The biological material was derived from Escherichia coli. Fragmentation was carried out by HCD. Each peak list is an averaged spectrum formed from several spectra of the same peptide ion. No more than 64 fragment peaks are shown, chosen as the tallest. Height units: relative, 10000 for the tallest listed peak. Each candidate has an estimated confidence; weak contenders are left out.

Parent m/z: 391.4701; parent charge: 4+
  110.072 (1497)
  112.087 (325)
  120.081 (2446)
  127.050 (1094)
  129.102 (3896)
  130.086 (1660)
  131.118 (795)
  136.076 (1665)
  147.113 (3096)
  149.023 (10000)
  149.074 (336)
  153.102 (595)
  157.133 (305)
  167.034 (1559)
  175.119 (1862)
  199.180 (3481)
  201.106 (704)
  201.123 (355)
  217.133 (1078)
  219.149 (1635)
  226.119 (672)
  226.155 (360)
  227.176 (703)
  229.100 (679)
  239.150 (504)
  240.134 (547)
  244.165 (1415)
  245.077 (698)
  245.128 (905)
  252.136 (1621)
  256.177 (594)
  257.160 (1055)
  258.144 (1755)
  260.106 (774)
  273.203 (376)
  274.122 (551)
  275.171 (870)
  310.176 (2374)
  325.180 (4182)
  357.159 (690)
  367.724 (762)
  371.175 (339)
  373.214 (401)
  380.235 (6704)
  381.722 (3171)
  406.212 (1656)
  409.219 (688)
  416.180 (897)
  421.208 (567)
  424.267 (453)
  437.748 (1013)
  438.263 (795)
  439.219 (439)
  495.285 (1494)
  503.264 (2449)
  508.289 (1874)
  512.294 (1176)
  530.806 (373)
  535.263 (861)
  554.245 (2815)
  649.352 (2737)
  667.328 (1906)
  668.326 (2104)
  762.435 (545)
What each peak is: imm. H = 110.072; imm. R-NH3 = 112.087; b(2)-NH3++ = 120.081; y(1)-H2O = 129.102; y(1)-NH3 = 130.086; y(1) = 147.113; b(2)-NH3 = 239.150; y(4)++ = 252.136; b(2) = 256.177; y(2)-H2O = 257.160; y(2)-NH3 = 258.144; y(2) = 275.171; b(6)++ = 325.180; int(PMQ) = 357.159; b(7)++ = 381.722; y(3) = 406.212; b(8)++ = 438.263; b(9)++ = 495.285; y(4) = 503.264; b(5) = 512.294; b(10)++ = 530.806; b(6) = 649.352; b(7) = 762.435
Likeliest peptide: RVQAGHLINAPMQK
Probability: 99%
PTMs: none | Elemental formula: C67H115N23O18S | Theoretical neutral mass: 1561.8511 Da | Cleavages seen: 10 of 13